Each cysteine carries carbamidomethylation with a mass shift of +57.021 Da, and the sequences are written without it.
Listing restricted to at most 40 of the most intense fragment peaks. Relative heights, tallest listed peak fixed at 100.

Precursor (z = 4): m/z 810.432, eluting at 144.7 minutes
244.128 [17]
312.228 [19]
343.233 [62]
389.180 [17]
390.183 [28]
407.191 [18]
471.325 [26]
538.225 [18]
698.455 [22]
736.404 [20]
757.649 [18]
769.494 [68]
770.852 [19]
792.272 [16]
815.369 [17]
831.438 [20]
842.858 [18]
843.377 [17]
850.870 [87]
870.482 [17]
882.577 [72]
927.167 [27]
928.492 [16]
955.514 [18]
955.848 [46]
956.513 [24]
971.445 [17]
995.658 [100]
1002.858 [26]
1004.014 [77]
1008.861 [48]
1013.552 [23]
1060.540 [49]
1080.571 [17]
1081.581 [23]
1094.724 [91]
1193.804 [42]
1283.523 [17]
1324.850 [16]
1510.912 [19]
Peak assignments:
y9: 995.658
y10: 1094.724
y8: 882.577
y7: 769.494
y3: 343.233
y28+++: 1008.861
y27+++ isotope: 955.848
y11: 1193.804
y4: 471.325
y6: 698.455
internal-VVI: 312.228
y14: 1510.912
y27+++: 955.514
y12: 1324.850
Suggested sequence: TICSGLNGHIEMSSLQDAMVVILANLKPVK
Chance of being right: 90%
Modifications: only the fixed ones; Share of listed intensity explained: 49%; Bond coverage: 12 of 29; Organism: Nematostella vectensis; Neutral mass: 3237.699 Da; Residues whose order the peaks leave open: T1-I2, S4-Q16, D17-A18, N25-L26, P28-K30

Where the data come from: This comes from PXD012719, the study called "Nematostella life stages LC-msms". The sample originates from Nematostella vectensis. Proteins were subjected to digestion with trypsin. Precursors were fragmented using HCD; instrument: Q Exactive.